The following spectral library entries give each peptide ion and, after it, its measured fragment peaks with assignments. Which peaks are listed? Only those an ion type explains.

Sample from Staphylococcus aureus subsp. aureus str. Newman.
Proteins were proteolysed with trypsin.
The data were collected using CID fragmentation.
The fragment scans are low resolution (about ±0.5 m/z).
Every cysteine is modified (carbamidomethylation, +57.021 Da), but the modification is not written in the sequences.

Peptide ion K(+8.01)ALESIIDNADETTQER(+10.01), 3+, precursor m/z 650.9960
442.29	24	y3
496.89	48	b9 2+
532.36	100	b10 2+
543.38	72	y4
642.45	92	y11-H2O 2+
644.48	48	y5
746.53	35	b14-H2O 2+ or b7-NH3
763.56	48	b7
773.52	70	y6
819.57	52	b15 2+
870.59	48	y7-H2O
878.68	39	b8
883.92	73	b16 2+
888.63	90	y7
1063.72	36	b10
Estimated confidence: 0.99

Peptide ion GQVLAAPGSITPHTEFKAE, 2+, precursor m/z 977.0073
347.24	2	y3
381.29	1	b4-NH3
441.27	3	a5
452.32	3	b5-NH3
469.20	5	b5
494.28	3	y4
512.40	2	a6
523.35	10	b6-NH3
540.29	16	b6
541.34	2	b6 iso1
623.31	3	y5
707.52	14	y13 2+
724.36	4	y6
778.57	7	y15 2+
834.94	8	y16 2+
876.50	3	b10-H2O
894.46	7	b10
903.71	13	b18 2+
940.41	3	y8-H2O
958.55	35	y8
959.57	24	y8 iso1
995.64	3	b11
1059.52	15	y9
1060.60	5	y9 iso1
1229.78	2	b13
1259.66	7	y11
1260.77	3	y11 iso1
1330.87	3	b14
1331.75	3	b14 iso1
1413.77	100	y13
1414.78	67	y13 iso1
1459.80	5	b15
1460.78	4	b15 iso1
1484.82	20	y14
1485.87	14	y14 iso1
1555.88	12	y15
1556.91	9	y15 iso1
1606.94	4	b16
1607.98	2	b16 iso1
1669.03	3	y16
1669.99	3	y16 iso1
Estimated confidence: 0.99